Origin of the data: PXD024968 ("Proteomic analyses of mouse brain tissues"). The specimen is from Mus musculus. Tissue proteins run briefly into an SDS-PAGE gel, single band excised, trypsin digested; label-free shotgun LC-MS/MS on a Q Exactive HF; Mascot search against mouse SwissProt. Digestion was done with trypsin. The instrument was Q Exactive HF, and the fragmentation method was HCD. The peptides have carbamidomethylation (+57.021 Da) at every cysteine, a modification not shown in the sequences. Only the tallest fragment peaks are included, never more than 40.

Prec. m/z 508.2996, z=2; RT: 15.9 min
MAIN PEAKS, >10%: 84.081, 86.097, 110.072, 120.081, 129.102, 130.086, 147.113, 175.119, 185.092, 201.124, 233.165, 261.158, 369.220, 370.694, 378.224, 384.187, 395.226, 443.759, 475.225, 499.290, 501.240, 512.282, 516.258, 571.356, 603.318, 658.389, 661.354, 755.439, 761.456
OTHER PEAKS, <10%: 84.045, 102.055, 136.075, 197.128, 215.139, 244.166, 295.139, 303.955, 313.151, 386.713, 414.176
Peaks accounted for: 147.113 y1, 244.166 y2, 571.356 y5, 658.389 y6, 755.439 y7, 378.224 y7²⁺, 261.158 b2, 129.102 y1-H2O, 130.086 y1-NH3, 369.220 y7-H2O²⁺, 233.165 a2, 499.290 prec-H2O²⁺, 185.092 int PS, 295.139 int PSQ-H2O, 313.151 int PSQ, 384.187 int PSQA, 512.282 int PSQAK, 84.045 imm Q-NH3, 84.081 imm K-NH3, 86.097 imm L/I, 120.081 imm F
Match: FIPSQAKPK
Certainty: 0.99
Formula: C48H78N12O12
Calculated mass: 1014.5862 Da
Share of listed intensity explained: 70%
Backbone bonds with an ion: 5 of 8
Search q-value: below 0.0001
Protein: Striated muscle-specific serine/threonine-protein kinase (Speg, Q62407)
Organism: Mus musculus
Neutral mass: 1014.585 Da
Residues the ladder does not order: F1-I2, Q5-K7